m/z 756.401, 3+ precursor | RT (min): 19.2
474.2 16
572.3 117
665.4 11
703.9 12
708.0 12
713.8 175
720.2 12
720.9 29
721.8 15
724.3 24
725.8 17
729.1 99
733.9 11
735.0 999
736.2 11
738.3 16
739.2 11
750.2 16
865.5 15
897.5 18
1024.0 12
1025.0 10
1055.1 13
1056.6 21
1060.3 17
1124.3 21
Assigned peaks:
mz,ion
572.3,y(5) 2+
1124.3,b(8)
Call: [TMT6plex]-EDAM[Oxidation]AM[Oxidation]VDHC[Carbamidomethyl]LK[TMT6plex]K[TMT6plex]
Reliability: high
Other candidates: none in contention
Elemental formula: C87[13C]12H166N21[15N]3O29S3 | Calculated monoisotopic mass: 2266.1728 Da | Explained intensity: 8% | Cleavages seen: 1 of 12 | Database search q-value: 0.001 | Protein: Matrin-3 (MATR3, P43243) | Residues: 543-555 | Order not shown by the fragments: E1-D8, H9-K13

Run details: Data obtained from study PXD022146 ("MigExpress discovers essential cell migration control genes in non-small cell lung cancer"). The sample analysed here came from Homo sapiens. Sample conditions: material: cultured cells (cell lysate); medium: RPMI with 10% FBS. The peptides result from digestion with trypsin. Spectra were acquired by CID fragmentation; the instrument was Orbitrap Fusion Lumos. The fragment scans are low resolution (about ±0.5 m/z).